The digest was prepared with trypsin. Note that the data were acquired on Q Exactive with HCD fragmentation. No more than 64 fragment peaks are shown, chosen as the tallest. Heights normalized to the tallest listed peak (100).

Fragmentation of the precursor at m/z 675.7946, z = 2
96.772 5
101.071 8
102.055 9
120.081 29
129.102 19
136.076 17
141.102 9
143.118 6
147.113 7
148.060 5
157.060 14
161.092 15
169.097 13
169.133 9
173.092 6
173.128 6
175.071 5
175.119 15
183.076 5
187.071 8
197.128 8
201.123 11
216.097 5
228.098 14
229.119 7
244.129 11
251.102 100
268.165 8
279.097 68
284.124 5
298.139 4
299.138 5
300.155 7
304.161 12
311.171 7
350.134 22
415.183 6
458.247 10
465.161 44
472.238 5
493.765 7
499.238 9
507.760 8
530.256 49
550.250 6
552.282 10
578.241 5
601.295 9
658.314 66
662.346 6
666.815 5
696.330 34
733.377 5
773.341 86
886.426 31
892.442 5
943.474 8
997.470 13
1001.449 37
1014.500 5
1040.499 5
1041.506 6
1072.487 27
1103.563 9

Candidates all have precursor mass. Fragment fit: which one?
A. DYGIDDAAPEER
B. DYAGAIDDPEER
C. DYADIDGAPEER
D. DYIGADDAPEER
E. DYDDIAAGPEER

C, namely DYADIDGAPEER. Matches among the b and y ions: 6 for A, 7 for B, 13 for C, 6 for D and 6 for E.

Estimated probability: 0.99
Marked peaks:
102.055 Imm-E
136.076 Imm-Y
141.102 int AP-CO
169.097 int AP
175.119 y1
187.071 int AD
201.123 int DI-CO
229.119 int DI
251.102 a2
279.097 b2
298.139 int APE
300.155 int ADI
304.161 y2
350.134 b3
415.183 int ADID
465.161 b4
530.256 y4
550.250 a5
578.241 b5
601.295 y5
658.314 y6
773.341 y7
886.426 y8
1001.449 y9
1072.487 y10